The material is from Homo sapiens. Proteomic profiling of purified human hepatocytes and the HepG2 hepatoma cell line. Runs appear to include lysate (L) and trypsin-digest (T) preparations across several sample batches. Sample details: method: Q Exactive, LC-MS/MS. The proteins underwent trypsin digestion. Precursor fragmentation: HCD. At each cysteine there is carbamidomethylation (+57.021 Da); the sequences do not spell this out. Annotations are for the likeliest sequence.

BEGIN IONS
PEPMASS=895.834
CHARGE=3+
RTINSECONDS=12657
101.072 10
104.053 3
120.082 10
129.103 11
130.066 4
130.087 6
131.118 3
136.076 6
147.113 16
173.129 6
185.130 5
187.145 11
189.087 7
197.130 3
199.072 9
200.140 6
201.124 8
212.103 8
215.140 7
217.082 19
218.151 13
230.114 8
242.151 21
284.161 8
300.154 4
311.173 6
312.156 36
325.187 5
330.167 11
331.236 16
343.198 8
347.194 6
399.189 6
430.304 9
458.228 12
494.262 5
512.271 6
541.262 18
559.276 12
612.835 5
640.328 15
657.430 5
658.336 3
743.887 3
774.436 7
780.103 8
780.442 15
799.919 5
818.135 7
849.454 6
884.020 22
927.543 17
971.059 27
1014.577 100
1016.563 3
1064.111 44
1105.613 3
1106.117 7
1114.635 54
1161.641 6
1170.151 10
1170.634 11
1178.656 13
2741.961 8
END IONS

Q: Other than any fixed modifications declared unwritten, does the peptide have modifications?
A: No, nothing to report.

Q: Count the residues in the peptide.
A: 25 residues.

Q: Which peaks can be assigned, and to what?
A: y1+ +K (147.11); y2+ +A (218.15); y3+ +L (331.24); y4+ +V (430.30); y6+ +NI (657.43); y16++ (884.02); y17++ +S (927.54); y18++ +S (971.06); y19++ +S (1014.58); y20++ +V (1064.11); y21++ +T (1114.64); y22++ +Q (1178.66); b2+ +DT (217.08); b3+ +L (330.17); b4+ +Q (458.23); b5+ +T (559.28); b6+ +V (658.34); y1-H2O+ (129.10); y1-NH3+ (130.09); y2-H2O+ (200.14); y2-NH3+ (201.12); y21-NH3++ (1106.12); y22-NH3++ (1170.15); b2-H2O+ (199.07); b3-H2O+ (312.16); b5-H2O+ (541.26); b6-H2O+ (640.33); a2+ (189.09); int(LA) (185.13); int(TL-CO) (187.15); int(PV) (197.13); int(QT-H2O) (212.10); int(TL) (215.14); int(QT) (230.11); int(LQ) (242.15); int(SPV) (284.16); int(TLQ-H2O) (325.19); int(TLQ) (343.20); immonium Q (101.07)

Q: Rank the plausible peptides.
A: DTLQTVSSSPVTEISREVVNIVLAK, 0.99

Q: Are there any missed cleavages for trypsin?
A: After R16; 1 in total.